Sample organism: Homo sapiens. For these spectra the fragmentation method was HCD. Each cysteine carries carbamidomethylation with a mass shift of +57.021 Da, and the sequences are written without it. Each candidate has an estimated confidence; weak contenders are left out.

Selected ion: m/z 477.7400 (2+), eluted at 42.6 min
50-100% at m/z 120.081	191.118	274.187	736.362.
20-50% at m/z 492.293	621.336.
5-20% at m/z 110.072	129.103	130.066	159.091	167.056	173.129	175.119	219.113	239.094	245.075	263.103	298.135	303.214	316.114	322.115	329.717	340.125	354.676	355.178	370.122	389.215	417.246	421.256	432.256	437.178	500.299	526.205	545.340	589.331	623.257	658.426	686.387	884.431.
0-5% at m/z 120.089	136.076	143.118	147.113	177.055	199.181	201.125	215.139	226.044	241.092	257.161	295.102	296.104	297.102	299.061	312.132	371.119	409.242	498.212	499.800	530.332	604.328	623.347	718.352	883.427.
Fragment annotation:
mz,ion
175.12,y(1) +R
274.19,y(2) +V
421.26,y(3) +F
492.29,y(4) +A
621.34,y(5) +E
736.36,y(6) +D
883.43,y(7) +F
219.11,b(2) +AF
257.16,y(2)-17
718.35,y(6)-18
191.12,a(2)
245.08,internal DE
263.10,internal FD
316.11,internal DEA
120.08,imm F
Call: AFDEAFVR 0.99
PTMs: none; Chemical formula: C44H63N11O13; Monoisotopic mass: 953.4607 Da; Matched intensity: 57%; Protein match: Acidic fibroblast growth factor intracellular-binding protein (FIBP, O43427); Species: Homo sapiens; Stretches of unproven order: none